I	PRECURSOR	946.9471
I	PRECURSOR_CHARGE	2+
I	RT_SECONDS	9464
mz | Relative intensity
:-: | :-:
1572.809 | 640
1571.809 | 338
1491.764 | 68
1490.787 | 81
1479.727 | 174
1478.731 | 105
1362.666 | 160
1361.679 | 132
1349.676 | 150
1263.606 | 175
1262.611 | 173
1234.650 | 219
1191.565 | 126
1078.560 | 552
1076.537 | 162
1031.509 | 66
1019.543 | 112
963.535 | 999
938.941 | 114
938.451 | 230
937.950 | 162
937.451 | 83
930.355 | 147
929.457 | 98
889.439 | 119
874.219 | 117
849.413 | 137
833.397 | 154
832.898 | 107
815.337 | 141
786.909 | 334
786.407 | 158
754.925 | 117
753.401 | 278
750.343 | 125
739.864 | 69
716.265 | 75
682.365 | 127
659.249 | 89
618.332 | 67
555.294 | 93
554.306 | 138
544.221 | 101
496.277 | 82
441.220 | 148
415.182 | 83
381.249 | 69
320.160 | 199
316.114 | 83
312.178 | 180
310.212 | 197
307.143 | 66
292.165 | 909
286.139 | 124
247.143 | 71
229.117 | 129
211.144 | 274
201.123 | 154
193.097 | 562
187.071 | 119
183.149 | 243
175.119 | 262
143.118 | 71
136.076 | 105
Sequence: DLGEEDGVDPIAQLEHR
Estimated probability: 90%
Modifications: none
Precursor error: -6.1 ppm
Share of listed intensity explained: 48%
Stretches of unproven order: P10-I11
Marked peaks: 963.535 = y8, 1078.560 = y9, 753.401 = y6, 211.144 = internal-PI, 175.119 = y1, 183.149 = internal-PI-CO, 938.451 = precursor-H2O 2+ isotope, 1234.650 = y11, 312.178 = y2, 1479.727 = y13 isotope, 937.950 = precursor-H2O 2+, 201.123 = a2, 833.397 = y15 2+ isotope, 1349.676 = y12, 441.220 = y3, 815.337 = b8, 554.306 = y4, 229.117 = b2, 682.365 = y5, 286.139 = b3, 889.439 = y16 2+, 187.071 = internal-GE, 832.898 = y15 2+, 1478.731 = y13, 544.221 = b5, 659.249 = b6, 415.182 = b4, 316.114 = internal-GEE, 716.265 = b7, 739.864 = y13 2+

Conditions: Sample details: organism: Synechococcus; treatment: cyanophage infection. Digestion enzyme: trypsin. Acquired on Q Exactive with HCD.